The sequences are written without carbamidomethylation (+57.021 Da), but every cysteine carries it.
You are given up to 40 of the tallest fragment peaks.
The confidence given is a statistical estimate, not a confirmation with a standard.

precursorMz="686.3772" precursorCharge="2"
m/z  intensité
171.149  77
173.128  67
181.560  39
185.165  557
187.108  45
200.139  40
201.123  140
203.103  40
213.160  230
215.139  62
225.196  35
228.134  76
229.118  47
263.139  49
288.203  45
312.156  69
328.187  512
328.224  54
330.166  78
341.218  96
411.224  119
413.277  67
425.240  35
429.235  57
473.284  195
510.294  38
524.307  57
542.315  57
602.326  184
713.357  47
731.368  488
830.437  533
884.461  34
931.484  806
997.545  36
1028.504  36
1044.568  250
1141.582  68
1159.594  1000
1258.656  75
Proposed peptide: LVDLTVEEGQRL
Reliability: 99%
Modified residues: none
Calculated mass: 1370.7405 Da
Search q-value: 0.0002
Order not fixed by the main ion series: G9-Q10, R11-L12
Peak assignments:
* 173.128 = int(TV-CO)
* 185.165 = a2
* 201.123 = int(TV)
* 213.160 = b2
* 215.139 = int(LT)
* 229.118 = int(DL)
* 288.203 = y2
* 312.156 = int(DLT-H2O)
* 328.187 = b3
* 330.166 = int(DLT)
* 429.235 = int(VDLT)
* 473.284 = y4
* 524.307 = b5-H2O
* 542.315 = b5
* 602.326 = y5
* 713.357 = y6-H2O
* 731.368 = y6
* 830.437 = y7
* 931.484 = y8
* 1044.568 = y9
* 1141.582 = y10-H2O
* 1159.594 = y10
* 1258.656 = y11

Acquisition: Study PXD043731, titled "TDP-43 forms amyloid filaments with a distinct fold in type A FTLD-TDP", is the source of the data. This one is from Homo sapiens. Digested with chymotrypsin. Acquired on Orbitrap Eclipse with HCD.